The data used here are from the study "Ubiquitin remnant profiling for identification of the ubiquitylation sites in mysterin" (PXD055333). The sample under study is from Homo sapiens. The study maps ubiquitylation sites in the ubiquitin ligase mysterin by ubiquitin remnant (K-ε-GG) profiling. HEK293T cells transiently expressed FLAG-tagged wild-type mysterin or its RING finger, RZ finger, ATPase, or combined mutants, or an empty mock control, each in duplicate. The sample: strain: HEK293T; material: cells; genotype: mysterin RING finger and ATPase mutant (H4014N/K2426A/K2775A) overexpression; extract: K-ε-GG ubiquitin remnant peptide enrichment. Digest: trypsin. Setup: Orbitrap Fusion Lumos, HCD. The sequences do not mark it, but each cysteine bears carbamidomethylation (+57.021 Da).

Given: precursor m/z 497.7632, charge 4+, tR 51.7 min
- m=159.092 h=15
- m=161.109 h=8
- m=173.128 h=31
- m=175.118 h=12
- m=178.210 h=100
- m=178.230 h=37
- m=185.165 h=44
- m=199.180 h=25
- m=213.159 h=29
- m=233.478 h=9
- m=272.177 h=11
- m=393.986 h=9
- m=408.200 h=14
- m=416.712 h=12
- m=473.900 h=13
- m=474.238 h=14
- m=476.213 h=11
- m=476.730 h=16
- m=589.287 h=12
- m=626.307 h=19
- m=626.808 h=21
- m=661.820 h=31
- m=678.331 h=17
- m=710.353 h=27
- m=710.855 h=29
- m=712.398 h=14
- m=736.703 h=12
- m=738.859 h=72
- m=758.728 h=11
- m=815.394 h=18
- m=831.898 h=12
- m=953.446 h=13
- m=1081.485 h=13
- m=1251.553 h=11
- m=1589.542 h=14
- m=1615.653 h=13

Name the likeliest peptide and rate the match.
VLLWGPAAVEHHK[GG]TCR [0.99]

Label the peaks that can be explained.
159.092,imm(W)
175.118,y1+
185.165,a2+
213.159,b2+
408.200,y5++
473.900,y11+++
474.238,y11+++ 13C
476.730,y6++
626.307,y9++
626.808,y9++ 13C
661.820,y10++
678.331,y4+
710.353,y11++
710.855,y11++ 13C
738.859,y12++
815.394,y5+
831.898,y13++
1081.485,y7+

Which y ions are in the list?
y1, y4, y5, y6, y7, y9, y10, y11, y12 and y13.